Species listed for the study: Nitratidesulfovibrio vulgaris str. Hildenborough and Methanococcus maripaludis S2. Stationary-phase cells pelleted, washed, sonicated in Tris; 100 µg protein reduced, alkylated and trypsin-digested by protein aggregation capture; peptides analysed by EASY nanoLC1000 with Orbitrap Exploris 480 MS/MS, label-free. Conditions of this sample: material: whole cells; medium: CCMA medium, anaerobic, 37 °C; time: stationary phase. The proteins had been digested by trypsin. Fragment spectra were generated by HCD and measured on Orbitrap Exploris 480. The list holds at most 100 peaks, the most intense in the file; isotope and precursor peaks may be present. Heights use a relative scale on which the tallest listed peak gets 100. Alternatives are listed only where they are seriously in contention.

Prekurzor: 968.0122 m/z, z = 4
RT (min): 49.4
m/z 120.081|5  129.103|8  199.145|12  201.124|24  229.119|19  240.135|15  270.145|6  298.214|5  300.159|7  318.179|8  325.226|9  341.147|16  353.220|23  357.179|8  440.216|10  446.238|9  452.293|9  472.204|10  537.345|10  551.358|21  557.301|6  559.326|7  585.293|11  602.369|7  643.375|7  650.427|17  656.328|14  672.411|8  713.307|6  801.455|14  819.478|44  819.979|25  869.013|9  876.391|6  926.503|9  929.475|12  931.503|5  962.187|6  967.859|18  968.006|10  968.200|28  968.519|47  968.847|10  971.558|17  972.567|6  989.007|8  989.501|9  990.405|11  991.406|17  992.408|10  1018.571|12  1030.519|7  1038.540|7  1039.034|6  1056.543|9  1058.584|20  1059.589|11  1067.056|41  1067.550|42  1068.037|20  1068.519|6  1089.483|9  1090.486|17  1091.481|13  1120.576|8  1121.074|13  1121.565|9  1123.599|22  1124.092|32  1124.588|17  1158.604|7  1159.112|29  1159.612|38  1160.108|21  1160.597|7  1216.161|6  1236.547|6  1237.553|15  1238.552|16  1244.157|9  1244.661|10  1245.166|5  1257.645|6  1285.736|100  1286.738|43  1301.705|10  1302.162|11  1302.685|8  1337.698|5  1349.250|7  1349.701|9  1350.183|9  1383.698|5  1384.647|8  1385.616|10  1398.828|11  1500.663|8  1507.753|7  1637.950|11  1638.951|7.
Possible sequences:
* GDVSVPVEMDKILPEKIQEMSLEEISGIELIQGNK selected as M+1 | low
* GDVSVPVEMDKILPEKIQ[Deamidated]EMSLEEISGIELIQGNK | very low
* GDVSVPVEMDKIIPEKIQ[Deamidated]EMSLEEISGIELIQGNK | very low
Measured neutral mass: 3868.020 Da (M+1 peak)
Fragment annotation under the best match: 318.179 y3; 446.238 y4; 559.326 y5; 672.411 y6; 801.455 y7; 971.558 y9; 1058.584 y10; 1383.698 b13; 129.103 y1-H2O; 1121.074 y20-H2O++; 341.147 b4-H2O; 440.216 b5-H2O; 972.567 y9 13C; 1059.589 y10 13C